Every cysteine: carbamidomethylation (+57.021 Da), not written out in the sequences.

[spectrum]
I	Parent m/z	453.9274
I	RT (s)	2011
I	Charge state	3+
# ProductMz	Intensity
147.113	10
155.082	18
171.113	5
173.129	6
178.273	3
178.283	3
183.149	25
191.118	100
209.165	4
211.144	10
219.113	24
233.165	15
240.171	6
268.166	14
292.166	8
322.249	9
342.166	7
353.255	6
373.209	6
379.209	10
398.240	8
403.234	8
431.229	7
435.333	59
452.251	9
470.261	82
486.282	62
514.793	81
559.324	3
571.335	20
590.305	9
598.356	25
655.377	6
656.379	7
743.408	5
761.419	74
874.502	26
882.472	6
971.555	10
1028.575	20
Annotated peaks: {"y1": 147.11, "y3": 373.21, "y4": 470.26, "y5": 598.36, "y6": 761.42, "y7": 874.50, "y8": 971.56, "y8 2+": 486.28, "y9": 1028.58, "y9 2+": 514.79, "y10 2+": 571.34, "b2": 219.11, "y4-H2O": 452.25, "y6-H2O": 743.41, "a2": 191.12, "internal GP": 155.08, "internal IG": 171.11, "internal PI-CO": 183.15, "internal PI": 211.14, "internal IGP": 268.17, "internal YK": 292.17, "internal GPIY": 431.23}
Ranked matches: {"AFIGPIYKPPEK": 0.99}
Monoisotopic mass: 1358.7598 Da | Intensity explained: 78% | Bonds covered: 9 of 11 | Observed mass: 1358.760 Da

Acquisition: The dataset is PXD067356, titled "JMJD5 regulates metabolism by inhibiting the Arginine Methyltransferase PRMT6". Organisms in this study: Homo sapiens and Mus musculus. Enzyme used for proteolysis: trypsin. Instrument = Orbitrap Fusion Lumos; fragmentation = HCD.